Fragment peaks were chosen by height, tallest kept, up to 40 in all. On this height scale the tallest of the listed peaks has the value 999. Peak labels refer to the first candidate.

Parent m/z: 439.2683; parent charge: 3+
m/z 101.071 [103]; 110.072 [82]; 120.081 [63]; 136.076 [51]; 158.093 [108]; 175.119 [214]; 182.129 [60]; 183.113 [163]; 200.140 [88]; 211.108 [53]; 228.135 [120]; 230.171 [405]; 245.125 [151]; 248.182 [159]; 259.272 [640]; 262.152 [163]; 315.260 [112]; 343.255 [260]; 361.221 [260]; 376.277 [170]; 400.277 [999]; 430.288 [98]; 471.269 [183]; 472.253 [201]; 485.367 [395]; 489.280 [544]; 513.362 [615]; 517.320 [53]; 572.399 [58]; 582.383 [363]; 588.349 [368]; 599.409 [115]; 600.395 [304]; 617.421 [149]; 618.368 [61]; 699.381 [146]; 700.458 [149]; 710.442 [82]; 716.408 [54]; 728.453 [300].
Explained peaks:
101.071: Imm-Q
158.093: y1-NH3
175.119: y1
200.140: int. QV-CO
228.135: int. QV
230.171: cleaved tag
245.125: y2-NH3
262.152: y2
315.260: a1
343.255: b1
361.221: y3
400.277: b2
471.269: y4-H2O
472.253: y4-NH3
485.367: a3
489.280: y4
513.362: b3
572.399: a4
582.383: b4-H2O
588.349: y5
600.395: b4
699.381: y6-NH3
700.458: a5
710.442: b5-H2O
716.408: y6
728.453: b5
What it could be:
1) (tmt)-LGISQVQVSR | near certain
Formula: C54[13C]4H103N16[15N]O17; Matched intensity: 78%; Backbone bonds with an ion: 9 of 9; Precursor neutral mass: 1314.783 Da; Residues whose order the peaks leave open: none

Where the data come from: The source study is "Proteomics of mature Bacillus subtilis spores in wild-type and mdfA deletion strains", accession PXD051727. Taxon: Bacillus subtilis PY79. Proteolysis: trypsin. Note that the instrument was Orbitrap Fusion.